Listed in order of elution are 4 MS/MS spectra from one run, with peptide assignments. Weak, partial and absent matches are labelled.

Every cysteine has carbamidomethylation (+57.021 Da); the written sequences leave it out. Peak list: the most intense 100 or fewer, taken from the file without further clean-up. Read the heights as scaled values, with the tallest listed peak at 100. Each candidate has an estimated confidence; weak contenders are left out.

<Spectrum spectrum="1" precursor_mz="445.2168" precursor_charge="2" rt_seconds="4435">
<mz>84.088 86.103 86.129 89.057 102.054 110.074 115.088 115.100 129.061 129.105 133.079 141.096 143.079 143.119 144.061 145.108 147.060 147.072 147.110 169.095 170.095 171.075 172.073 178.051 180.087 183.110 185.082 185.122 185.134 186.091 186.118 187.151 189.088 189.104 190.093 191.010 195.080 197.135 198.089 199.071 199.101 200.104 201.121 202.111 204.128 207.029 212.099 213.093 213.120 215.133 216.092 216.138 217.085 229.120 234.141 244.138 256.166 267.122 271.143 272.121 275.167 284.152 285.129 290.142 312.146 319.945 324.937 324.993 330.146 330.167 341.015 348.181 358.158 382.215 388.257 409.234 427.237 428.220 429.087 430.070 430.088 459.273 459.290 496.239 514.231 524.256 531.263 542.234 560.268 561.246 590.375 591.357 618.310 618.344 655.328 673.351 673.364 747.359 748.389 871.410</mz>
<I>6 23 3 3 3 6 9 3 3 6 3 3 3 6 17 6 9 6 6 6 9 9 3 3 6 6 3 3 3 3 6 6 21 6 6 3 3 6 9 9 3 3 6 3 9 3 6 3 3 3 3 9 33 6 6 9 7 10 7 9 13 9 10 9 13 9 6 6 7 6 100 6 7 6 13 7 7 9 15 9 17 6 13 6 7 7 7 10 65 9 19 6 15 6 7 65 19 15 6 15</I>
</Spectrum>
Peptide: DTIDPNSK
Certainty: 99%
Alternative assignments: nothing close
Modifications: none; Precursor mass error: +0.2 ppm; Matched intensity: 29%; Bond coverage: 5 of 7; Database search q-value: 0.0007; Protein match: Putative peptidyl-prolyl cis-trans isomerase HP_0175 (HP_0175, P56112)
Labelled peaks:
* 560.27 = y5
* 673.35 = y6
* 217.09 = b2
* 189.09 = a2
* 312.15 = b3-H2O
* 542.23 = b5
* 199.07 = b2-H2O
* 216.14 = y2-H2O
* 272.12 = y5-NH3^2+
* 428.22 = y4-NH3
* 427.24 = y4-H2O
* 655.33 = y6-H2O
* 147.11 = y1
* 190.09 = a2 13C
* 234.14 = y2
* 330.17 = b3
* 348.18 = y3

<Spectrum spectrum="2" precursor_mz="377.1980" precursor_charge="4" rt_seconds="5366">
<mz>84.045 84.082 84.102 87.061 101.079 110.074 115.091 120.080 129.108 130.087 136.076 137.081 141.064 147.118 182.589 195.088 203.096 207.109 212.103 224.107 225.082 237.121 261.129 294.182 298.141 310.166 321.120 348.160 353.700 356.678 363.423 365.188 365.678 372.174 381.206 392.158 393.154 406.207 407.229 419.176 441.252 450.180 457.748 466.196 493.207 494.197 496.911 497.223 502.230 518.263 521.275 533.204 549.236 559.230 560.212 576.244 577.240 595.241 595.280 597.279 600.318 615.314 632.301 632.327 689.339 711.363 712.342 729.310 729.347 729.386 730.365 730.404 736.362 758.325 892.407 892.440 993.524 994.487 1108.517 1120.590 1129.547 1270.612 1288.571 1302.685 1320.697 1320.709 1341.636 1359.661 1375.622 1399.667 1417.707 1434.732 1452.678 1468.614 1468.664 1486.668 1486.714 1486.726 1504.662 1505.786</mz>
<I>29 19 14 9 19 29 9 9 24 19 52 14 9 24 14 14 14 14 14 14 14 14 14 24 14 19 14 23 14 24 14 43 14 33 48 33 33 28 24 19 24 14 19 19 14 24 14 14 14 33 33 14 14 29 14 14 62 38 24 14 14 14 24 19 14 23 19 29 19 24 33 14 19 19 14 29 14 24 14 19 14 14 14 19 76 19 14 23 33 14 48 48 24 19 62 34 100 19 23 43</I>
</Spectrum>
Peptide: ANSLREEGKNPYK
Certainty: 99%
Alternative assignments: nothing close
Modifications: none; Precursor mass error: -0.3 ppm; Matched intensity: 23%; Bond coverage: 7 of 12; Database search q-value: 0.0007; Protein match: Lysine--tRNA ligase (lysS, Q9ZMP8)
Labelled peaks:
* 1320.70 = y11
* 136.08 = imm(Y)
* 1417.71 = y12-NH3
* 1434.73 = y12
* 1505.79 = precursor
* 521.28 = y4
* 84.05 = imm(E-H2O)
* 147.12 = y1
* 407.23 = y3
* 1359.66 = b12
* 84.08 = imm(K-NH3)
* 130.09 = y1-NH3
* 632.33 = y5-NH3
* 1302.69 = y11-H2O
* 1120.59 = y9
* 353.70 = y6^2+
* 137.08 = imm(Y) 13C
* 1341.64 = b12-H2O

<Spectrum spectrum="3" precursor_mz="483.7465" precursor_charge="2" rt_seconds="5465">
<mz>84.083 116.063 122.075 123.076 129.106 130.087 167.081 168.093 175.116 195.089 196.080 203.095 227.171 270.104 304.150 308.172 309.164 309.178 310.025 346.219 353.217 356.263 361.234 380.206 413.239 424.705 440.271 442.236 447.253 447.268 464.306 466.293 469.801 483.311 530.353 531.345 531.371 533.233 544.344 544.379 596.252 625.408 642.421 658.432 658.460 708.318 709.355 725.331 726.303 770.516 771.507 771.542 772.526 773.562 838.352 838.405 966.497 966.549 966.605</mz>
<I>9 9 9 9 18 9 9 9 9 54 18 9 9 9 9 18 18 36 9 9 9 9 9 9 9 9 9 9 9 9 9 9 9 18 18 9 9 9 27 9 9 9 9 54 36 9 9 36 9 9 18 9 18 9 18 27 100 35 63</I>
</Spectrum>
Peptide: KLEYEER
Certainty: 90%
Alternative assignments: nothing close
Modifications: none; Precursor mass error: -3.5 ppm; Matched intensity: 10%; Bond coverage: 5 of 6; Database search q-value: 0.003
Labelled peaks:
* 725.33 = y5
* 838.41 = y6
* 175.12 = y1
* 304.15 = y2
* 353.22 = b3-H2O
* 596.25 = y4

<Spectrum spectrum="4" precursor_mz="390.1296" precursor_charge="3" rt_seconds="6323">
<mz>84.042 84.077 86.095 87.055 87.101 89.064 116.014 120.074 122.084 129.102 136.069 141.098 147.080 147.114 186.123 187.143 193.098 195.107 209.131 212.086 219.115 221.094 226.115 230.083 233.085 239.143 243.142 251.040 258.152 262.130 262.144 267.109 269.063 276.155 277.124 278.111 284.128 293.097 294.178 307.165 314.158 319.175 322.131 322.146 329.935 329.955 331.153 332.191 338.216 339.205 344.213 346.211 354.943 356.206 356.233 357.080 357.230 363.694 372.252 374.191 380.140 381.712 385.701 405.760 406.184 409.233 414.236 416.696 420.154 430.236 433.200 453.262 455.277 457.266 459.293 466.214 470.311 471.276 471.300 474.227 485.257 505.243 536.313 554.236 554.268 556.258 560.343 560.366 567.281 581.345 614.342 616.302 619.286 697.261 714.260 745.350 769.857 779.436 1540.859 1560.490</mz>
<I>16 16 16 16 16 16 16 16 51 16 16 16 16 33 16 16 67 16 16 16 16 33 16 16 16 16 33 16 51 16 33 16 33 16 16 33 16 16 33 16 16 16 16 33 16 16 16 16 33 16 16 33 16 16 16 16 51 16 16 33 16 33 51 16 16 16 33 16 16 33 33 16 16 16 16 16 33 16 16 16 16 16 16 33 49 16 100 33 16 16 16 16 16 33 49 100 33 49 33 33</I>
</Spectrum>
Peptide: unknown

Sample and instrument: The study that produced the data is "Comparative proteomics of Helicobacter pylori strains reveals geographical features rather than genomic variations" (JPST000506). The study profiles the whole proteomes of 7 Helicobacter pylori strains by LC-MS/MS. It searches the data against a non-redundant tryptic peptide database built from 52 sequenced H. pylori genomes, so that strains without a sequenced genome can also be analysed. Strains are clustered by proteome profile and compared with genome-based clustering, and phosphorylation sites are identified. Recorded for this sample: organism: Helicobacter pylori. The digesting enzyme was trypsin.